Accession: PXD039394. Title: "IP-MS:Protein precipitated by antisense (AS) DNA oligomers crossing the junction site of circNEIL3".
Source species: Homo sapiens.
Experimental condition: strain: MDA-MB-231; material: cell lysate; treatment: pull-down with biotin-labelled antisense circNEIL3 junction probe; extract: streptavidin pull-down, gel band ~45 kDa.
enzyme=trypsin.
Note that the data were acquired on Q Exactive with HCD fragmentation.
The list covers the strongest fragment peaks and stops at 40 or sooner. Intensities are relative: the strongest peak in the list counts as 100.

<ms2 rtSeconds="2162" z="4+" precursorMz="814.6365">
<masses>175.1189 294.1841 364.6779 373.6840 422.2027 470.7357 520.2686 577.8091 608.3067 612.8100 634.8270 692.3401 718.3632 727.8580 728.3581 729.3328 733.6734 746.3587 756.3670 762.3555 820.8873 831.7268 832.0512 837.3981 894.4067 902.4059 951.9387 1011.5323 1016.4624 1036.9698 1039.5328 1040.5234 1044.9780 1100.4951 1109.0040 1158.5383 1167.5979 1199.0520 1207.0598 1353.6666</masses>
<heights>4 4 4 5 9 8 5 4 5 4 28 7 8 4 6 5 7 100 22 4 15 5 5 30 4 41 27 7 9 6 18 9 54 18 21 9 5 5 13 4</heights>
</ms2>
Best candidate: RPQYSNPPVQGEVM(diox)EGADNQGAGEQGRPVR
Probability correct: 90%
Elemental formula: C133H211N45O49S
Precursor error: +1.4 ppm
Precursor neutral mass: 3254.517 Da
Order taken from the database: R1-N6, Q20-V29
Annotated peaks: 175.1189 -> y(1), 577.8091 -> y(11)++, 634.8270 -> y(12)++, 692.3401 -> y(13)++, 727.8580 -> y(14)++, 756.3670 -> y(15)++, 820.8873 -> y(16)++, 902.4059 -> y(17)++, 951.9387 -> y(18)++, 1016.4624 -> y(19)++, 1044.9780 -> y(20)++, 1109.0040 -> y(21)++, 1158.5383 -> y(22)++, 1207.0598 -> y(23)++, 837.3981 -> y(24)+++, 746.3587 -> b(6), 373.6840 -> b(6)++, 470.7357 -> b(8)++, 1039.5328 -> b(9), 520.2686 -> b(9)++, 1167.5979 -> b(10), 612.8100 -> b(11)++, 1353.6666 -> b(12), 1100.4951 -> y(21)-NH3++, 729.3328 -> b(6)-NH3, 364.6779 -> b(6)-H2O++, 718.3632 -> a(6), 1011.5323 -> a(9), 294.1841 -> internal PPV, 608.3067 -> internal PPVQGE, 728.3581 -> y(14)++ isotope